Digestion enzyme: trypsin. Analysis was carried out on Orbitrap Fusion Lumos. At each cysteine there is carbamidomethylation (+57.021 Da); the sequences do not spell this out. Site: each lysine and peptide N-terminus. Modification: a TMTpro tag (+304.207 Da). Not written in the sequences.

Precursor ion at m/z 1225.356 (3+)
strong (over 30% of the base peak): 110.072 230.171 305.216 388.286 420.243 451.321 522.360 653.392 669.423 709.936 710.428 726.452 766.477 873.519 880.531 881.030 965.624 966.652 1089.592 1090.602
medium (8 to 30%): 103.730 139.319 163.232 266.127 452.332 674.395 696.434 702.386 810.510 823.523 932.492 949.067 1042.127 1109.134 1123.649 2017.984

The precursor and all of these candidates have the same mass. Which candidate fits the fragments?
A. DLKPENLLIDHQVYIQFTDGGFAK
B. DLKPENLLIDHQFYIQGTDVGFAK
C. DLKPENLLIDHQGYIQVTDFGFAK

Candidate C. How many b and y ions does each candidate match? 11 for A, 11 for B and 13 for C.

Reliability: 99%
Peak identities: 451.321 is y1+; 522.360 is y2+; 669.423 is y3+; 726.452 is y4+; 873.519 is y5+; 1089.592 is y7+; 420.243 is b1+; 965.624 is b3+; 653.392 is b6++; 709.936 is b7++; 766.477 is b8++; 880.531 is b10++; 949.067 is b11++; 266.127 is int(HQ); 110.072 is imm(H); 305.216 is tag ion; 881.030 is b10++ M+1; 1090.602 is y7+ M+1